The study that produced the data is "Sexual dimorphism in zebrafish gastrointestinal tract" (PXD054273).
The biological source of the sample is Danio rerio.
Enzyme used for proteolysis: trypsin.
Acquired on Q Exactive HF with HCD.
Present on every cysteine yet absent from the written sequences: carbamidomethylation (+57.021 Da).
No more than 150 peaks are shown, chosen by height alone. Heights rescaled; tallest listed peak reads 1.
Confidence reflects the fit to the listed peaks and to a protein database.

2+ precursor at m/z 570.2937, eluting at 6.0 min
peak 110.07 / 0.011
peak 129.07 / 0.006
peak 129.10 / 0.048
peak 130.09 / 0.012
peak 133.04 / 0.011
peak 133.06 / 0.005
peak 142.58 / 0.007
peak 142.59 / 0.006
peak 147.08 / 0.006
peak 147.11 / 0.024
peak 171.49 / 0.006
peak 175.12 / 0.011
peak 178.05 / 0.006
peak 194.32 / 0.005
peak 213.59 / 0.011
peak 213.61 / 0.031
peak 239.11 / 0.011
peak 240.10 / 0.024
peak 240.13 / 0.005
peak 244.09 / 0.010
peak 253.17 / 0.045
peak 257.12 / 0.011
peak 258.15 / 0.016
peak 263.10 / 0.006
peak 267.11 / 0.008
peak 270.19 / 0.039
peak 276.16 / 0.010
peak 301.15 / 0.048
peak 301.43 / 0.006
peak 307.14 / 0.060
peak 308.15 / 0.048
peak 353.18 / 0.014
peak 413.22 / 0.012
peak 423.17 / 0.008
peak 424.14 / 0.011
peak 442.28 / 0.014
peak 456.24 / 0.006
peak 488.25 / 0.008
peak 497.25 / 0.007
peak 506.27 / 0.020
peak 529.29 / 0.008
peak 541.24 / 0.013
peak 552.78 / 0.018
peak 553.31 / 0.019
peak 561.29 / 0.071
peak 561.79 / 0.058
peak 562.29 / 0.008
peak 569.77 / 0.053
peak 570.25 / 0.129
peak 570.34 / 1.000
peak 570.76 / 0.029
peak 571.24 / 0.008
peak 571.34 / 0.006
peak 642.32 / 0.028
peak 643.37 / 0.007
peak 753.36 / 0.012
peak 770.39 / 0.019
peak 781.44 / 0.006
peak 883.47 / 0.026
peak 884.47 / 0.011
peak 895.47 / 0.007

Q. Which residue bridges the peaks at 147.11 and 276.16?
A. Here the gap is 129.05, a match for glutamate (E) with its residue mass of 129.04.

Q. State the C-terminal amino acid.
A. Lysine, written K.

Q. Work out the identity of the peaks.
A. p-18^2 = 561.29; p-18^2 isotope = 561.79; y1-18 = 129.10; y5 = 642.32; y7 = 883.47; b2-17 = 240.10; y1 = 147.11; y8^2 = 506.27; y6 = 770.39; y2-18 = 258.15; b3-17 = 353.18; y3 = 413.22; y6-17 = 753.36; y1-17 = 130.09; b2 = 257.12; y7 isotope = 884.47; imm(H) = 110.07; b2-18 = 239.11; y2 = 276.16; b8-18^2 = 488.25; p-18^2 2nd isotope = 562.29; y8-18^2 = 497.25

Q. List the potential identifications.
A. QQLQTQHEK
How sure: 0.99